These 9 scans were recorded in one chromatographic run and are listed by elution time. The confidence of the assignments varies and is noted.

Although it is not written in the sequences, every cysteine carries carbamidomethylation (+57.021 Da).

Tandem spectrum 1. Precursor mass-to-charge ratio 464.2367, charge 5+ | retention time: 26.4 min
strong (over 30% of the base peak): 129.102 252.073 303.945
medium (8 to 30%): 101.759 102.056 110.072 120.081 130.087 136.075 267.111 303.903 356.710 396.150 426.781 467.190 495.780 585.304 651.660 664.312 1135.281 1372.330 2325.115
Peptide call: HEEAPGHRPTTNPNASKFAQK - 0.90
Molecular formula: C99H153N33O32
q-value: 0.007
What each peak is: y9^2+ 495.780 | y16^3+ 585.304 | b2 267.111 | b3 396.150 | b4 467.190 | b12^2+ 664.312 | y1-H2O 129.102 | y1-NH3 130.087 | immonium E 102.056 | immonium H 110.072 | immonium F 120.081

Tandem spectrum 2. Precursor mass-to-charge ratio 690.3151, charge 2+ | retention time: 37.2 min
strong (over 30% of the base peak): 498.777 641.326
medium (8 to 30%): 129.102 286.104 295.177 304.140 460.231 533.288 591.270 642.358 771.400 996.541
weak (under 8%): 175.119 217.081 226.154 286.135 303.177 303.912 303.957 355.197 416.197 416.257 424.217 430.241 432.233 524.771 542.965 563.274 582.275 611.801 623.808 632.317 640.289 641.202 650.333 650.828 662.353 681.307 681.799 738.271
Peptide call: no peptide assigned

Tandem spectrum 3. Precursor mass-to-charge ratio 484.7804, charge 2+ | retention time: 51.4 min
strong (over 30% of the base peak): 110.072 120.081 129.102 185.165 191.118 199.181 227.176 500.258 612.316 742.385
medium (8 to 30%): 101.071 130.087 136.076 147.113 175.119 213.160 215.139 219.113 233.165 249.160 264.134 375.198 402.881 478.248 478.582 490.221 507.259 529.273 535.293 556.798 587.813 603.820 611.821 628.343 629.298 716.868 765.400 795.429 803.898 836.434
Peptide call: LILEPNNR - 0.80; another sequence or form - 0.20
What each peak is: y1 175.119 | y4 500.258 | y5 629.298 | y6 742.385 | b2 227.176 | a2 199.181
Looks chimeric with: VIQYLAHVASSHK, 3+, precursor 484.94. Ions: y1 147.113 | b2 213.160 | y5 529.273 | y6 628.343 | y7 765.400 | y8 836.434

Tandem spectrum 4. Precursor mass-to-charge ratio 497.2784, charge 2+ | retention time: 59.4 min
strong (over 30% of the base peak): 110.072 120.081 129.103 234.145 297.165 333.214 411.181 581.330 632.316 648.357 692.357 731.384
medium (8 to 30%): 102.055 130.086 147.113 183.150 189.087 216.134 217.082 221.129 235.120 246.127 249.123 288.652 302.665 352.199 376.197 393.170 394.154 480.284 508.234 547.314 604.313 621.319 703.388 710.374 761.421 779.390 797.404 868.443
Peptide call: HLITHTGSK - 0.40; another sequence or form - 0.60
What each peak is: y1 147.113 | y2 234.145 | b6 703.388 | b6^2+ 352.199 | y1-H2O 129.103 | y1-NH3 130.086 | y2-H2O 216.134 | immonium H 110.072
Looks chimeric with: CLHPLASETFVSK, 3+, precursor 496.92. Ions: y3 333.214 | b3 411.181 | y4 480.284 | b4 508.234 | y5 581.330 | b5 621.319 | b6 692.357 | y6 710.374 | b7 779.390 | y7 797.404 | y8 868.443

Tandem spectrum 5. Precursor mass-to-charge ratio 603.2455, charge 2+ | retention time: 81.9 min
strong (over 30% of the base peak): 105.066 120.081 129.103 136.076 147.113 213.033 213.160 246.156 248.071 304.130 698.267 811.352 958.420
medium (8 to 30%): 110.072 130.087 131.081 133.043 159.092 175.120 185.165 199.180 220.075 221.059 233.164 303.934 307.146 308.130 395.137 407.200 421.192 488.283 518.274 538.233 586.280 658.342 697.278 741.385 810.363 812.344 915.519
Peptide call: no confident match

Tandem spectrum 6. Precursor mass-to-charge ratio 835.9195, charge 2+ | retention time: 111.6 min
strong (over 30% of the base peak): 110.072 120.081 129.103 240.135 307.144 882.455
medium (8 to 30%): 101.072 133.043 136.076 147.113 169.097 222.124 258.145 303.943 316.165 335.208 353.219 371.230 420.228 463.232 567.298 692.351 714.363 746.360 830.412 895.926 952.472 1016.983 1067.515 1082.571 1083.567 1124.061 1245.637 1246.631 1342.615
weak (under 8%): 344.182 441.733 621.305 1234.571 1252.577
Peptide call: unassigned

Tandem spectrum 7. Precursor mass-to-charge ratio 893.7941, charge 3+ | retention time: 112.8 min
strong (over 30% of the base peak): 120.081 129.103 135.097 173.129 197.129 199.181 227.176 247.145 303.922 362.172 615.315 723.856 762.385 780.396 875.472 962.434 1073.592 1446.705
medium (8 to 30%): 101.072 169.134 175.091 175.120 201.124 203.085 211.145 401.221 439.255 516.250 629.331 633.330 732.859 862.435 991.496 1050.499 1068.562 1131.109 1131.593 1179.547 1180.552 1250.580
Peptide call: no confident match

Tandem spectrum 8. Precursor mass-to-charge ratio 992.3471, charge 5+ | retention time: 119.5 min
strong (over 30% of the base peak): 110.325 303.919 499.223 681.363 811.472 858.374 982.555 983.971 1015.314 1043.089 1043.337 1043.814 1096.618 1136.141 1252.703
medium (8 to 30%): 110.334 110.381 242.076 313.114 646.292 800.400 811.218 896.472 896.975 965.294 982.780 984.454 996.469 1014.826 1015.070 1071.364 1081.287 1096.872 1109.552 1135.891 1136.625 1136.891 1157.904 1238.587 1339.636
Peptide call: no reliable match

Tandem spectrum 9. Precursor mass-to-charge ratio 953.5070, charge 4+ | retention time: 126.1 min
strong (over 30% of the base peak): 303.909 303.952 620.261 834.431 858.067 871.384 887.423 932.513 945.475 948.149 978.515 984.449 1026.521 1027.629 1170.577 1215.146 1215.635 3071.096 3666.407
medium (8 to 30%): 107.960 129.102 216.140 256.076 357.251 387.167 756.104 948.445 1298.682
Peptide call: unknown

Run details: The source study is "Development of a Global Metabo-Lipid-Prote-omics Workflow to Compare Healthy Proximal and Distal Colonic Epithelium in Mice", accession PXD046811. The specimen is from Mus musculus. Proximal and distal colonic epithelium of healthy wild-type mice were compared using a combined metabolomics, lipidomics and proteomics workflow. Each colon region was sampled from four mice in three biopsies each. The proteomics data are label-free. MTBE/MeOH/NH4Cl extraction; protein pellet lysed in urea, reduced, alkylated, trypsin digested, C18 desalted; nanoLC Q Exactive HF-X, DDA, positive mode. Enzymatic digestion was performed using trypsin. Instrument used: Q Exactive HF-X. Fragmentation used: HCD.